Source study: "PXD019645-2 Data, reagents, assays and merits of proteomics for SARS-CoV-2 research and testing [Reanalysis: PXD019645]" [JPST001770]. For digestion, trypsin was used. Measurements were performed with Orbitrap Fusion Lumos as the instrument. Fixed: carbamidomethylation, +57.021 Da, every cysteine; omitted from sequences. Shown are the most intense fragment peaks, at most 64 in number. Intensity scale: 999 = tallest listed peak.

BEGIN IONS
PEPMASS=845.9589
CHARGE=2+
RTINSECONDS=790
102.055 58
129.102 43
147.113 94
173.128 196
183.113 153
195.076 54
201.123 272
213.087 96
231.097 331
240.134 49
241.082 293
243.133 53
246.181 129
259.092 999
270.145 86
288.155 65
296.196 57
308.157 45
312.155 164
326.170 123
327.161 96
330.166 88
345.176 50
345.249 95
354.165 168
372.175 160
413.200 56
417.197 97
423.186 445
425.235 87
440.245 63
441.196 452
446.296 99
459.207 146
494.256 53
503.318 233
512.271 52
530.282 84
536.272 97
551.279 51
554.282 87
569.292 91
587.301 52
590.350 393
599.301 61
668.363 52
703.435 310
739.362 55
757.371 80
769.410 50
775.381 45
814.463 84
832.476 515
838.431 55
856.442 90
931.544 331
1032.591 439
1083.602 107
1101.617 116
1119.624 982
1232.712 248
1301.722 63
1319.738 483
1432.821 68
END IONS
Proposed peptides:
* EEISLSTVELSGTVVK [very high, 99%]
Modifications: none
Theoretical neutral mass: 1689.9036 Da
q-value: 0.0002
Measured neutral mass: 1689.903 Da
Stretches of unproven order: none
Fragment assignments:
147.113  y1
246.181  y2
345.249  y3
446.296  y4
503.318  y5
590.350  y6
703.435  y7
832.476  y8
931.544  y9
1032.591  y10
1119.624  y11
1232.712  y12
1319.738  y13
1432.821  y14
259.092  b2
372.175  b3
459.207  b4
129.102  y1-H2O
814.463  y8-H2O
1101.617  y11-H2O
1301.722  y13-H2O
241.082  b2-H2O
354.165  b3-H2O
441.196  b4-H2O
554.282  b5-H2O
102.055  a1
231.097  a2
173.128  int. IS-CO
183.113  int. IS-H2O
201.123  int. IS
243.133  int. EI
270.145  int. SLS-H2O
288.155  int. SLS
312.155  int. EIS-H2O
330.166  int. EIS
345.176  int. SGTV
417.197  int. STVE